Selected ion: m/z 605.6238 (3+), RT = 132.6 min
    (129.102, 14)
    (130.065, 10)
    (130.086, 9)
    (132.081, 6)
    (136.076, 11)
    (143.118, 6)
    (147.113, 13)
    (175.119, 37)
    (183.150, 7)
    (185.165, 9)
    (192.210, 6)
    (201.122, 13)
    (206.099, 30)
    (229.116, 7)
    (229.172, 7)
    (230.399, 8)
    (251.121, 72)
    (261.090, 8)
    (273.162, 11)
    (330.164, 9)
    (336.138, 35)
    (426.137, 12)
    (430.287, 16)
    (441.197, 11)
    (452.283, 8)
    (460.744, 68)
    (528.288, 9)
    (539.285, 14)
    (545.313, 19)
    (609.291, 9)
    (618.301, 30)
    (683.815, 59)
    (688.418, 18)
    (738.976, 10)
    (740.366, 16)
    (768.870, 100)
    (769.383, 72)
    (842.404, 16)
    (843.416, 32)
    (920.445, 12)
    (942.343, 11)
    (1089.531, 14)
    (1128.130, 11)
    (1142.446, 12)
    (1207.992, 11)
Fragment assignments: 768.870 is y13++; 251.121 is a2; 460.744 is y7++; 683.815 is y11++; 175.119 is y1; 336.138 is b3; 618.301 is y10++; 545.313 is y4; 842.404 is y14++; 430.287 is y3; 740.366 is y12++; 1089.531 is y9-NH3; 201.122 is LD-CO internal; 273.162 is y4++; 528.288 is y4-NH3; 609.291 is y10-H2O++; 261.090 is ME internal; 229.116 is LD internal
Proposed sequence: MFGLMEADFLDDVRR, confident, 99%
Chemical formula: C79H123N21O24S2
Precursor error: +0.2 ppm
Explained intensity: 59%
Source protein: Signal peptidase complex catalytic subunit SEC11 (MEDL_33669, A0A8S3SJ12)
Observed mass: 1813.850 Da

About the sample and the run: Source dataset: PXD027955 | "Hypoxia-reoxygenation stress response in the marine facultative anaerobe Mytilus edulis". Sample origin: Mytilus edulis. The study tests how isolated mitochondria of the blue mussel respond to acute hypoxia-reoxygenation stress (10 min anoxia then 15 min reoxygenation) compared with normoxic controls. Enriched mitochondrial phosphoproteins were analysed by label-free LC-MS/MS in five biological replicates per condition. Sample conditions: material: digestive gland mitochondria; extract: phosphoprotein enrichment; treatment: hypoxia-reoxygenation (10 min anoxia, 15 min reoxygenation). The proteins had been digested by trypsin. Run on Q Exactive.